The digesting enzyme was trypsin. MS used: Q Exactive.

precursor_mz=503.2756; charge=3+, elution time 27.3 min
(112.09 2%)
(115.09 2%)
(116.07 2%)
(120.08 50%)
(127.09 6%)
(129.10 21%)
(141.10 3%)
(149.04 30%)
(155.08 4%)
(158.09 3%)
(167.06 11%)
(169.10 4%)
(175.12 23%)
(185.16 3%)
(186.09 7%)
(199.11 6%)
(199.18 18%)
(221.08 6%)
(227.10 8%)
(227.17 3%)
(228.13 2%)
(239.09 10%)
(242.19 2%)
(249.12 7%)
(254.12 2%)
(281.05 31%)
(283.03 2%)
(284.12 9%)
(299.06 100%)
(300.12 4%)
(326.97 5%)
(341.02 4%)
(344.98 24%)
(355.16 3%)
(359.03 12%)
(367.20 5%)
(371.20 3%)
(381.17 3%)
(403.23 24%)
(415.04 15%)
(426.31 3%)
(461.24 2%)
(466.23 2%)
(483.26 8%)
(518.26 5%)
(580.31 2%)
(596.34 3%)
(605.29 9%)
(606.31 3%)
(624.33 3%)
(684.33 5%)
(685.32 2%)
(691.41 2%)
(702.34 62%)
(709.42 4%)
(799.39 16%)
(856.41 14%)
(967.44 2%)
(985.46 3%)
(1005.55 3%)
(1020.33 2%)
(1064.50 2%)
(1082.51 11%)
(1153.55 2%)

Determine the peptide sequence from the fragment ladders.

The precursor has m/z 503.2756 and charge 3+, which gives a neutral mass of 1506.805 Da.

y fragments, read from the C-terminus, starting with one water and one proton (19.018):
y1 175.12: +156.10 = R
y3 403.23: +228.11 = a gap that could be D + L/I, or E + V, or M + P
y4 518.26: +115.03 = D
y5 605.29: +87.03 = S
y6 702.34: +97.05 = P
y7 799.39: +97.05 = P
y8 856.41: +57.02 = G
y9 985.46: +129.05 = E
y10 1082.51: +97.05 = P
y11 1153.55: +71.04 = A
What is left from the last y ion to MH+: 354.26 = residues not identified by this step

b ions: N-terminus first, starting mass one proton (1.007):
b2 227.17: +226.16 = perhaps L/I + L/I
b4 426.31: +199.14 = a gap that could be A + K
b? 709.42: +283.11 = residues not identified by this step

The complement of y 1153.55 lies 128.10 from b 227.17: K

Result: [226.16]KAPEGPPSD[228.11]R, incomplete where a mass is shown.

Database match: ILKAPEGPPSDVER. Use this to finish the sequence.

IL weighs 226.168, for the gap of 226.16.
VE weighs 228.111, for the gap of 228.11.
The whole peptide comes to 1506.804 Da, against 1506.805 measured.

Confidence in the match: secure
Labelled peaks: 175.12 [y1] | 403.23 [y3] | 518.26 [y4] | 605.29 [y5] | 702.34 [y6] | 799.39 [y7] | 856.41 [y8] | 985.46 [y9] | 1082.51 [y10] | 1153.55 [y11] | 227.17 [b2] | 426.31 [b4] | 709.42 [b7] | 158.09 [y1-NH3] | 684.33 [y6-H2O] | 967.44 [y9-H2O] | 1064.50 [y10-H2O] | 691.41 [b7-H2O] | 199.18 [a2] | 284.12 [internal PEG] | 300.12 [internal PSD] | 355.16 [internal APEG] | 381.17 [internal PEGP] | 112.09 [R-NH3 immonium]